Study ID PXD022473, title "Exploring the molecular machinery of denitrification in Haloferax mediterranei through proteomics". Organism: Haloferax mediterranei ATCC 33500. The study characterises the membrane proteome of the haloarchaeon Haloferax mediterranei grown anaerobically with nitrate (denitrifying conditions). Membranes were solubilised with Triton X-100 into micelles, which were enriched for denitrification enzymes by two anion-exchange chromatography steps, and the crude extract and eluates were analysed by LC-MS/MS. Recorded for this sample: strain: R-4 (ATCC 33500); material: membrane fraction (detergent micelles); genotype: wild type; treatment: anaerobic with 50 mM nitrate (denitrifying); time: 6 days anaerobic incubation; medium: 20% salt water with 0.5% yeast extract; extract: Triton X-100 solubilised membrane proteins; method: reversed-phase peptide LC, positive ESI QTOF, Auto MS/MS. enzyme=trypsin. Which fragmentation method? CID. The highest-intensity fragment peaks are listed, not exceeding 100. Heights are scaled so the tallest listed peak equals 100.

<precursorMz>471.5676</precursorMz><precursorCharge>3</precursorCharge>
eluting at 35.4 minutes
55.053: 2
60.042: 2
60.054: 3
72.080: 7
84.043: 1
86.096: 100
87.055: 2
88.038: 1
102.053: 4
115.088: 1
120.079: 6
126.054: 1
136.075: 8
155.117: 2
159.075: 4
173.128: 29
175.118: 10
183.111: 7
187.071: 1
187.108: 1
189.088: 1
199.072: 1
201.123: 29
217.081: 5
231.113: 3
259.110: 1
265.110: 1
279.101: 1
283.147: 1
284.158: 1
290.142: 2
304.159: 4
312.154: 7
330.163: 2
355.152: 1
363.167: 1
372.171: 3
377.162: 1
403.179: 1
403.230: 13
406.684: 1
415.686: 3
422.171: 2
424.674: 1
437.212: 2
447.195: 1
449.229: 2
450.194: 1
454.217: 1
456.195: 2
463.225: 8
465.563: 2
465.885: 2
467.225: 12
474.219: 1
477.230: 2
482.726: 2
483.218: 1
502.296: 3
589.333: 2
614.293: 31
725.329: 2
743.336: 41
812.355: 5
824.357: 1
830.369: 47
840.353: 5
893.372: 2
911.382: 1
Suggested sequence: DALHESGNSVLDR
How sure: 99%
Close rivals: n/a
Mods: none; Calculated monoisotopic mass: 1411.6692 Da; Mass error: +8.3 ppm; Matched intensity: 35%; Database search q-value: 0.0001; Taxon: Haloferax mediterranei; Precursor neutral mass: 1411.681 Da; Order taken from the database: D1-A2, L3-H4, E5-N8
Annotation: 72.080 [imm. V], 84.043 [imm. E-18], 86.096 [imm. L/I], 87.055 [imm. N], 88.038 [a1], 102.053 [imm. E], 159.075 [a2], 175.118 [y1], 187.071 [b2], 290.142 [y2], 403.230 [y3], 437.212 [b4], 456.195 [b9^2], 465.563 [precursor-18^3], 465.885 [precursor-17^3], 502.296 [y4], 589.333 [y5], 824.357 [b8], 893.372 [b9-18], 911.382 [b9]
Probable co-eluting peptide: LSEFYER/2 at m/z 472.23, with 201.123 [b2], 304.159 [y2], 330.163 [b3], 467.225 [y3], 477.230 [b4], 614.293 [y4], 743.336 [y5], 830.369 [y6]